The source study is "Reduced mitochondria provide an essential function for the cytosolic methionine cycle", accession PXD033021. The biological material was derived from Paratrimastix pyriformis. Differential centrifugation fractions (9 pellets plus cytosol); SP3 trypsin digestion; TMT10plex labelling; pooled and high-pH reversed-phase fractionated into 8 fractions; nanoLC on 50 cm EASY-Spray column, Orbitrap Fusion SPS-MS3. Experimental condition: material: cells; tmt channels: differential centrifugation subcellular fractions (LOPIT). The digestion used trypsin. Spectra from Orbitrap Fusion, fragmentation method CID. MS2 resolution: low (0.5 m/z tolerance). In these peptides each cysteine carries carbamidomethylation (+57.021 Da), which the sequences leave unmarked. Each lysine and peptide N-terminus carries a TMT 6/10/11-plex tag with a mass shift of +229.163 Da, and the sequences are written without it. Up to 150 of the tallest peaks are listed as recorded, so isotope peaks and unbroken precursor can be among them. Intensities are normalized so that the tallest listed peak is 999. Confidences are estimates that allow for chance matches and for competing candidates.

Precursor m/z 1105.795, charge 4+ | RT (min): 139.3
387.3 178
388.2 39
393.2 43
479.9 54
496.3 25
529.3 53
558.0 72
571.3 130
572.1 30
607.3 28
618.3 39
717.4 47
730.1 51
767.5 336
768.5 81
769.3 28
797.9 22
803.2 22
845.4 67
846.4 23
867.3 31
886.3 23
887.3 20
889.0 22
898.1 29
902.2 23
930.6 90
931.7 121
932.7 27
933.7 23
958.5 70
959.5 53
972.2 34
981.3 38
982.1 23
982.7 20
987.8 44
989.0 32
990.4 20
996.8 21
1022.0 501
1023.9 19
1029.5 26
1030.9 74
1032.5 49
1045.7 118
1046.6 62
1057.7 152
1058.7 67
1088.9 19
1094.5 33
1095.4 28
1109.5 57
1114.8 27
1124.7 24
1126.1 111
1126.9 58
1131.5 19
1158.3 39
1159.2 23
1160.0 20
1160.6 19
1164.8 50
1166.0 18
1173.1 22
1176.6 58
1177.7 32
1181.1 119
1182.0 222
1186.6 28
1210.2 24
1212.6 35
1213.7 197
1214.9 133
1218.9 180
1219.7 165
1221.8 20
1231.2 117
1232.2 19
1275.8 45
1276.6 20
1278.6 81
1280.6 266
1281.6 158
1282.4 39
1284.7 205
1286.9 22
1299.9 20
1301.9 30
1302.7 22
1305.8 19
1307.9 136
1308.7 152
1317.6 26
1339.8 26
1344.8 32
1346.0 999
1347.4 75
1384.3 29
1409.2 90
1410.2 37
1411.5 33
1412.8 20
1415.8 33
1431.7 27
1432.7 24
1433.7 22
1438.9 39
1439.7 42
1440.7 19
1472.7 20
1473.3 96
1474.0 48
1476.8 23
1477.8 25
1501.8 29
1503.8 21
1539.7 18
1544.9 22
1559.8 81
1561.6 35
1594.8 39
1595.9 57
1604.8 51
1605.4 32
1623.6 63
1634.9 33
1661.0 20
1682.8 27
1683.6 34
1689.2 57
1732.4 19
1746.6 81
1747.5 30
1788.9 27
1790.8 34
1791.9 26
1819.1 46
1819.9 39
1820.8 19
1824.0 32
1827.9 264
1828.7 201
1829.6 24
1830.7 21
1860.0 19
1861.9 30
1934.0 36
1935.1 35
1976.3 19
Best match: YPQVQIVGVSDEDEATVRPFVEQQGDQMDYPVAIDPR
Probability correct: 0.99
Chemical formula: C191[13C]4H300N49[15N]O65S | Calculated mass: 4419.1532 Da | Explained intensity: 29% | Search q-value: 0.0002 | Protein: Hsp70-Hsp90 organizing protein 2 (PAPYR_10873, A0ABQ8U510) | Location: 210-246 | Protein's organism: Paratrimastix pyriformis
Peak labels: 387.3 y3, 388.2 y3 M+1, 393.2 b1, 571.3 y5, 572.1 y5 M+1, 618.3 b3, 717.4 b4, 767.5 y7, 768.5 y7 M+1, 845.4 b5, 846.4 b5 M+1, 930.6 y8, 931.7 y16^2, 958.5 b6, 959.5 b6 M+1, 1045.7 y9 or y18-H2O^2, 1057.7 b7, 1058.7 b7 M+1, 1114.8 b8, 1176.6 y10, 1177.7 y10 M+1, 1181.1 y20^2, 1213.7 b9, 1214.9 b9 M+1, 1280.6 b21^2, 1344.8 b22^2, 1415.8 b11, 1438.9 y25^2, 1476.8 y13, 1477.8 y13 M+1, 1544.9 b12, 1604.8 y14, 1788.9 b14, 1860.0 b15, 1861.9 y16